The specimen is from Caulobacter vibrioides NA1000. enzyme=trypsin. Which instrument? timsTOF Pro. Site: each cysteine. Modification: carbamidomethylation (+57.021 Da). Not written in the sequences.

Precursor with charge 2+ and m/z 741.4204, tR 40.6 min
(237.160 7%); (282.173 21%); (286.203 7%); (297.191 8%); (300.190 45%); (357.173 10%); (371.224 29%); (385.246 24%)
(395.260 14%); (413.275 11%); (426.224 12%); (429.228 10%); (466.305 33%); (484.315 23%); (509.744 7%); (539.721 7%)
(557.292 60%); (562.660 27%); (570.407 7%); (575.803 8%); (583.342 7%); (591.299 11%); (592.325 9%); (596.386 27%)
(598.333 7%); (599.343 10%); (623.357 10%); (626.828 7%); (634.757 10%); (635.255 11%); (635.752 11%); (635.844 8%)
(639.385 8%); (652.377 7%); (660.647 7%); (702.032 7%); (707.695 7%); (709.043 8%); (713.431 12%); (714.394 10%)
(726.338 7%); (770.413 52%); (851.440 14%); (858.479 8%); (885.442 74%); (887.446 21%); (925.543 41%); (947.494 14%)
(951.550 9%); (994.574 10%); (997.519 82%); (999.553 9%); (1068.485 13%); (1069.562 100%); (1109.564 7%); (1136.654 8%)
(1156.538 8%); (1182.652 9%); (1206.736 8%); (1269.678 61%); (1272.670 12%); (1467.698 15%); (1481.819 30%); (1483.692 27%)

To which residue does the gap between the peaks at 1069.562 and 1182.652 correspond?
That is a gap of 113.090, so it matches leucine or isoleucine (L/I) (residue mass 113.084).

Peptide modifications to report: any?
No, none to report.

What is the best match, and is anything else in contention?
* LVSIAIDGRPLAAGE (99%)

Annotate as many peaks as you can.
1069.562 -> y11, 885.442 -> y9, 1269.678 -> y13, 557.292 -> y6, 770.413 -> y8, 300.190 -> b3, 925.543 -> b9, 466.305 -> b5-H2O, 385.246 -> internal SIAI, 484.315 -> b5, 395.260 -> b4-H2O, 413.275 -> b4, 1182.652 -> y12, 639.385 -> b13++, 626.828 -> y13-NH3++

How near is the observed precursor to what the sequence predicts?
The computed m/z is 741.4197; the error is therefore +0.9 ppm.

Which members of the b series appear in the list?
b3, b4, b5, b9 and b13.

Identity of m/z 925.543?
m/z 925.543 represents b9, namely the first 9 residues (LVSIAIDGR), charge 1+.

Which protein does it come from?
Aminopeptidase N (pepN, P37893), residues 62 to 76.